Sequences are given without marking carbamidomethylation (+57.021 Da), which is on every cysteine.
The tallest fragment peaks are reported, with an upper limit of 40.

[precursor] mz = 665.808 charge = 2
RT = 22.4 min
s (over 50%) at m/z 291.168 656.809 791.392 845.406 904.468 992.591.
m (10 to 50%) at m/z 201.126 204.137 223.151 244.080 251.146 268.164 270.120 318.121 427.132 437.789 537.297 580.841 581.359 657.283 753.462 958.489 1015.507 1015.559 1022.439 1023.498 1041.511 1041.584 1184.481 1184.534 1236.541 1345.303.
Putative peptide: ECHLNADTVSGK
Confidence: probable
Calculated mass: 1329.5983 Da; Matched intensity: 45%; Observed mass: 1329.601 Da
Interpreted peaks:
204.14: y2
291.17: y3
427.13: b3
656.81: parent-H2O 2+
657.28: parent-NH3 2+
791.39: y8
904.47: y9
1022.44: b9-H2O
1184.48: b11
1184.53: y11-NH3

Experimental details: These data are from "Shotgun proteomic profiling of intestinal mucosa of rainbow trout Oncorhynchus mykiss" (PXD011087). Taxon: Oncorhynchus mykiss. Recorded for this sample: material: posterior intestinal mucosa; treatment: Yersinia ruckeri biotype 1 (CSF007-82) bath exposure; time: 3 days post exposure; extract: FASP tryptic digest. Digest: trypsin. The measurements were made on TripleTOF 5600.